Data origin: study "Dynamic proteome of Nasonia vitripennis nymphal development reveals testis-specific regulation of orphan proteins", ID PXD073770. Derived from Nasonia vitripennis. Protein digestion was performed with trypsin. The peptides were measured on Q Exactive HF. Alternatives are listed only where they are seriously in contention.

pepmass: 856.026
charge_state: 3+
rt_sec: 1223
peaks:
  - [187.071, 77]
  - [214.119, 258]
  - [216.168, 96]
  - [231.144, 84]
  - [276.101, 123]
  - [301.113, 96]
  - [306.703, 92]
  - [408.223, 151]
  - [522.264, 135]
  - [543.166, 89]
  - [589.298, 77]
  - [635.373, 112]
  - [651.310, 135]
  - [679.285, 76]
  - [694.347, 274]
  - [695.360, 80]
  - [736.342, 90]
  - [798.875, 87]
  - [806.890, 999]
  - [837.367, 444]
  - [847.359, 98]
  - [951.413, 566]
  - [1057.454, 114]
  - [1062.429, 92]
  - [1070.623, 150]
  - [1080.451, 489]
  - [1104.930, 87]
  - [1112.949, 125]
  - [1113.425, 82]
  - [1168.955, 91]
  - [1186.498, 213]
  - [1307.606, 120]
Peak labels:
- 408.223: y4
- 522.264: y5 +N
- 651.310: y6 +E
- 837.367: y8 +GE
- 951.413: y9 +N
- 1080.451: y10 +E
- 1112.949: y21++
- 214.119: b3 +GGV
- 1057.454: b11
- 1186.498: b12 +E
- 679.285: b14++ +NG
- 187.071: GE internal
- 301.113: ENG internal
Assignment: GGVQNGDKDGEENGEENGEENGGFK (0.90)
Formula: C101H152N32O47 | Calculated monoisotopic mass: 2565.0488 Da | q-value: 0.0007 | Species: Nasonia vitripennis | Measured neutral mass: 2565.056 Da